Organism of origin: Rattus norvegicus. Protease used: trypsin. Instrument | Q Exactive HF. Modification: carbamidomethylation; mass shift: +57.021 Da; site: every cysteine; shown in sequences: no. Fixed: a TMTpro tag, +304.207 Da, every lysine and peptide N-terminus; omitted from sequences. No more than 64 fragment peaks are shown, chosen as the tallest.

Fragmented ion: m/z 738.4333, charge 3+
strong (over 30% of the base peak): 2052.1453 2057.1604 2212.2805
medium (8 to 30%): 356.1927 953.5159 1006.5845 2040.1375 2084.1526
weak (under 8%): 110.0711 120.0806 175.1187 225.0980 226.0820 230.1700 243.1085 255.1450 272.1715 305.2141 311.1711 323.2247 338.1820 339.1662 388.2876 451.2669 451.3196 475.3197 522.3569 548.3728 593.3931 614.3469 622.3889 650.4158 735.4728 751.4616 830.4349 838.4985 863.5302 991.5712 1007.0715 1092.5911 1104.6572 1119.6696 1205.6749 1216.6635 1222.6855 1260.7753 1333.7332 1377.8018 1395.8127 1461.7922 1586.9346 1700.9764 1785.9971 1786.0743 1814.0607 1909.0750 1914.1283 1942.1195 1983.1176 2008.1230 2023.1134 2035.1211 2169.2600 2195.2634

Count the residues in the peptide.
Residues: 16.

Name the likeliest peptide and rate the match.
GLFIQQLRPTQNLQPR (99%)

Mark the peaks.
120.0806 Imm-F | 175.1187 y1 | 255.1450 y2-NH3 | 272.1715 y2 | 305.2141 whole tag | 475.3197 b2 | 622.3889 b3 | 735.4728 b4 | 863.5302 b5 | 953.5159 y8 | 1092.5911 y9-NH3 | 1205.6749 y10-NH3 | 1260.7753 b8 | 1333.7332 y11-NH3 | 1461.7922 y12-NH3 | 1586.9346 b11 | 1700.9764 b12 | 1786.0743 a13 | 1814.0607 b13 | 1914.1283 a14 | 1942.1195 b14